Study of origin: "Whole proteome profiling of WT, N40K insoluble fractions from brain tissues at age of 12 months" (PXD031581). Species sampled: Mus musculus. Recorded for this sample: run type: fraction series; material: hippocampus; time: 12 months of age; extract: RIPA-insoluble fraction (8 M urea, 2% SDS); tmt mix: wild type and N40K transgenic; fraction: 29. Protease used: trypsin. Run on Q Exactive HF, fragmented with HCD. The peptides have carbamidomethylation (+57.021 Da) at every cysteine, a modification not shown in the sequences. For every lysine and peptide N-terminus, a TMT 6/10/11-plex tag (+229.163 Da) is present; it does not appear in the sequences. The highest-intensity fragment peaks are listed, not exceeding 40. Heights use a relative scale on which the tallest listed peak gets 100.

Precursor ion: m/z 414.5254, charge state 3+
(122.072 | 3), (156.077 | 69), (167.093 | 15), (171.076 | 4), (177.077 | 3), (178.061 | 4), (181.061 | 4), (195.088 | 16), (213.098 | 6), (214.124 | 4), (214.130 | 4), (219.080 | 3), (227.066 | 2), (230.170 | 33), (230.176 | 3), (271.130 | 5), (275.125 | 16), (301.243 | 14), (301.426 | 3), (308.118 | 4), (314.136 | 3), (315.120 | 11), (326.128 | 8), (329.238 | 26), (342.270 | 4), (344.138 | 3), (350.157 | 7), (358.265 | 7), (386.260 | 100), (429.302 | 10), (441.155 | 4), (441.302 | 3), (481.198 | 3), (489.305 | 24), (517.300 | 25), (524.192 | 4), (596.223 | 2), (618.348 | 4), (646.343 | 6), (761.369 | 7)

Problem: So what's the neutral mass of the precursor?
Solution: 1240.554 Da, where the mass equals 3 times (m/z − 1.00728).

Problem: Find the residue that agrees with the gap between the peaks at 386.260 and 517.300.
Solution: The residue matching the gap of 131.040 is methionine (M), residue mass 131.040.

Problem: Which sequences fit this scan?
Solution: VGMEDMGHH
ID confidence: 99%

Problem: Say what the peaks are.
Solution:
m/z 156.08: y1
m/z 350.16: y3
m/z 481.20: y4
m/z 596.22: y5
m/z 329.24: b1
m/z 386.26: b2
m/z 517.30: b3
m/z 646.34: b4
m/z 761.37: b5
m/z 275.13: y2-H2O
m/z 301.24: a1
m/z 358.27: a2
m/z 489.31: a3
m/z 618.35: a4
m/z 167.09: int. GH-CO
m/z 195.09: int. GH
m/z 326.13: int. MGH
m/z 441.16: int. DMGH
m/z 230.17: cleaved tag

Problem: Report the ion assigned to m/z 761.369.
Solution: mz=761.369; ion=b5; description=the first 5 residues (VGMED), charge 1+

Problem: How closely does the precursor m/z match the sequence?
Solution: Referenced to the computed m/z of 414.5250, the error is +1.0 ppm.

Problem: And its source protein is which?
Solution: Tubulointerstitial nephritis antigen-like (Tinagl1, Q99JR5), residues 458 to 466.

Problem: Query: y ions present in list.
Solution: y1, y3, y4 and y5.